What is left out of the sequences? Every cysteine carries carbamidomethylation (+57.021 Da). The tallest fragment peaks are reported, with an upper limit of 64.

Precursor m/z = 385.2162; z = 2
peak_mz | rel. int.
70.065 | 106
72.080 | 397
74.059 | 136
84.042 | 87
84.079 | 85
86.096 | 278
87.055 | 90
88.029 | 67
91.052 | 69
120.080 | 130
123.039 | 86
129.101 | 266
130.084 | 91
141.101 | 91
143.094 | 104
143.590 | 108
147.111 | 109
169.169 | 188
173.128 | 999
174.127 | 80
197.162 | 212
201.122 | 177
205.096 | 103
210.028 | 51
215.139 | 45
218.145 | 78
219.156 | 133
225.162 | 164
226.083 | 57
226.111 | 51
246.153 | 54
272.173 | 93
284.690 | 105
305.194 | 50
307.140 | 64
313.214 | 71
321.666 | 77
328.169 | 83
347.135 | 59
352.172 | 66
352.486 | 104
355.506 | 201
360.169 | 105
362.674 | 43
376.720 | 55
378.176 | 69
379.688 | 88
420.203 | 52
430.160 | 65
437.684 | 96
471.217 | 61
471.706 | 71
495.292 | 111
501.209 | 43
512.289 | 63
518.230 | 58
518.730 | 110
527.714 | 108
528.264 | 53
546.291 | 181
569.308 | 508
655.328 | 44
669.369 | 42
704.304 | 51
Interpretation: TVGFFAK
ID confidence: fair, 80%
Assigned peaks: 72.08 immonium V | 74.06 a1 | 120.08 immonium F | 129.10 y1-H2O | 130.08 y1-NH3 | 147.11 y1 | 173.13 a2 | 201.12 b2 | 512.29 y4 | 569.31 y5

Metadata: The sample originates from Haloferax mediterranei ATCC 33500. Conditions of this sample: strain: R-4 (ATCC 33500); material: membrane fraction (detergent micelles); genotype: wild type; treatment: anaerobic with 50 mM nitrate (denitrifying); time: 6 days anaerobic incubation; medium: 20% salt water with 0.5% yeast extract; extract: Triton X-100 solubilised membrane proteins; method: reversed-phase peptide LC, positive ESI QTOF, Auto MS/MS. The protease here was trypsin. Fragment ions were generated by CID.